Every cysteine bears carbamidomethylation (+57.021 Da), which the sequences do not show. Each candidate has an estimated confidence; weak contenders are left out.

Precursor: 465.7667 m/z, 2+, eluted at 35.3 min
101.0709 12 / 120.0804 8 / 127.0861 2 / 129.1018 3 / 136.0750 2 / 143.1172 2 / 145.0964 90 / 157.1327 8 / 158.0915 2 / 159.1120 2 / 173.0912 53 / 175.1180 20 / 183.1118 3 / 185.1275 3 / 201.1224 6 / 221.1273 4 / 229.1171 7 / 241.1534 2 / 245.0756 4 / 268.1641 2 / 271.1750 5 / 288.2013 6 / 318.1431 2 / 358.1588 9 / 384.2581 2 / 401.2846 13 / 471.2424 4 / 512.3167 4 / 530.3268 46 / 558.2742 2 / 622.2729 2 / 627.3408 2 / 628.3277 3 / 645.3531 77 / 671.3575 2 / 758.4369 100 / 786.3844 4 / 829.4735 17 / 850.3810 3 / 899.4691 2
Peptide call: TALDELIR 99%
Modified residues: none; Calculated mass: 929.5182 Da; Share of listed intensity explained: 89%; Backbone bonds with an ion: 7 of 7; Precursor neutral mass: 929.519 Da; Order not fixed by the main ion series: none
Peak assignments:
101.0709 12 <n/a> / 120.0804 8 <n/a> / 127.0861 2 <n/a> / 129.1018 3 <n/a> / 136.0750 2 <n/a> / 143.1172 2 <n/a> / 145.0964 90 <a2> / 157.1327 8 <int. AL-28> / 158.0915 2 <y1-17> / 159.1120 2 <n/a> / 173.0912 53 <b2> / 175.1180 20 <y1> / 183.1118 3 <n/a> / 185.1275 3 <int. AL> / 201.1224 6 <int. LD-28> / 221.1273 4 <n/a> / 229.1171 7 <int. LD> / 241.1534 2 <n/a> / 245.0756 4 <int. DE> / 268.1641 2 <b3-18> / 271.1750 5 <y2-17> / 288.2013 6 <y2> / 318.1431 2 <n/a> / 358.1588 9 <int. LDE> / 384.2581 2 <y3-17> / 401.2846 13 <y3> / 471.2424 4 <int. LDEL> / 512.3167 4 <y4-18> / 530.3268 46 <y4> / 558.2742 2 <n/a> / 622.2729 2 <n/a> / 627.3408 2 <y5-18> / 628.3277 3 <y5-17> / 645.3531 77 <y5> / 671.3575 2 <n/a> / 758.4369 100 <y6> / 786.3844 4 <n/a> / 829.4735 17 <y7> / 850.3810 3 <n/a> / 899.4691 2 <n/a>

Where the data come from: Sample details: organism: Homo sapiens; material: ancient dental calculus; protein fraction: insoluble (GuHCl). The digesting enzyme was trypsin.